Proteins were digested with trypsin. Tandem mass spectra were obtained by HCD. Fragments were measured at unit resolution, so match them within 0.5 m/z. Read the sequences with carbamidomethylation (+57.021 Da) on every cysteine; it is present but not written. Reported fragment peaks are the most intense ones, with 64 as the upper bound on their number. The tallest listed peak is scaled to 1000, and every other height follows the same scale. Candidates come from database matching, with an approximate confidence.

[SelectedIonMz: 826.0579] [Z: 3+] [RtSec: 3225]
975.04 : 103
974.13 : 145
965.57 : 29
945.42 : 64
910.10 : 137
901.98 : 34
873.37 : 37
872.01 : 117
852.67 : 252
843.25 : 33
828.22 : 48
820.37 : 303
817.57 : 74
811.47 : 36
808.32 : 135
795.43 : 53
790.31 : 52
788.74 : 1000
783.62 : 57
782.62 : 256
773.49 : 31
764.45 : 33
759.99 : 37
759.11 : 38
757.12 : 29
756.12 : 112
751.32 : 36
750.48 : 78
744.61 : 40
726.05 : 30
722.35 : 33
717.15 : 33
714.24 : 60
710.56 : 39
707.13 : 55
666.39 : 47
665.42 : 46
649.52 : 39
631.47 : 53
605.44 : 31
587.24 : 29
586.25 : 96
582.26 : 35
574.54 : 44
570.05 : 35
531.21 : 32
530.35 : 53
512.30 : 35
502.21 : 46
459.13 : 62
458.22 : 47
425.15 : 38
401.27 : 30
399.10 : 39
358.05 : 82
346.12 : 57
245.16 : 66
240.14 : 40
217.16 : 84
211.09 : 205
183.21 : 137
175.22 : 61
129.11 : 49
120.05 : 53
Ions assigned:
ion	m/z
y3	401.27
y4	458.22
y5	586.25
y6	714.24
y15(2+)	852.67
y16(2+)	910.10
y17(2+)	945.42
y18(2+)	974.13
y22(3+)	788.74
b2	211.09
b3	358.05
b4	459.13
b5-18	512.30
b16-18(2+)	808.32
a2	183.21
y21(3+) or b8-17	756.12
y22-18(3+) or y22-17(3+)	782.62
precursor-18(3+)	820.37
imm(F)	120.05
Putative peptide: LPFTAGAN[Deamidated]GEQKDSDTEKQGPER
Posterior probability: 0.75
Lower-ranked matches: none